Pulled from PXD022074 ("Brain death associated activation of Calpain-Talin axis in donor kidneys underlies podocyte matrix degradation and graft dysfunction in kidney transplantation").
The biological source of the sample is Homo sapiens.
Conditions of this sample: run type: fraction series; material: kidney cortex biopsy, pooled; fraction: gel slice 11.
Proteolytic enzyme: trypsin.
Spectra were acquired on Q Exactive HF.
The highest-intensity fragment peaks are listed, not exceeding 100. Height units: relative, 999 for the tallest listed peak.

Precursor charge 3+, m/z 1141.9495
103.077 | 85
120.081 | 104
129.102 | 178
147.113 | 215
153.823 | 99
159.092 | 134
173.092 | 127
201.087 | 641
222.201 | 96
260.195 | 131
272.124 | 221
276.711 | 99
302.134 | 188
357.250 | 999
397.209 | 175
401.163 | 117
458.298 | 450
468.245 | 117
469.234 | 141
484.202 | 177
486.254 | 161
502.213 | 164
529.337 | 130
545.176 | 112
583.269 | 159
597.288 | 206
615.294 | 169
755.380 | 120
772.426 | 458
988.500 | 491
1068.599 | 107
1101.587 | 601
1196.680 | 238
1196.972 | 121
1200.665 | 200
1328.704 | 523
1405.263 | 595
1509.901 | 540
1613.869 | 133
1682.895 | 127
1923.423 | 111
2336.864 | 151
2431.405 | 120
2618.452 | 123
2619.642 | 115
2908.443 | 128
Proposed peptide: AEAETLPSLSITKLDLQWVQVLSEGWATPLK
P(correct): 0.99
Alternatives: n/a
Theoretical neutral mass: 3422.8337 Da; Precursor mass error: -2.1 ppm; Cleavages seen: 17 of 30; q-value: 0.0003; Protein match: Bifunctional 3'-phosphoadenosine 5'-phosphosulfate synthase 2 (PAPSS2, O95340); Residues: 239-269
Fragment assignments: y1 147.113 | y2 260.195 | y3 357.250 | y4 458.298 | y5 529.337 | y7 772.426 | y9 988.500 | y10 1101.587 | y11 1200.665 | y12 1328.704 | y14 1613.869 | y25++ 1405.263 | b2 201.087 | b3 272.124 | b4 401.163 | b5 502.213 | b6 615.294 | b16 1682.895 | y1-H2O 129.102 | y9-NH3++ 486.254 | b5-H2O 484.202 | b6-H2O 597.288 | a2 173.092 | int. AET 302.134 | imm W 159.092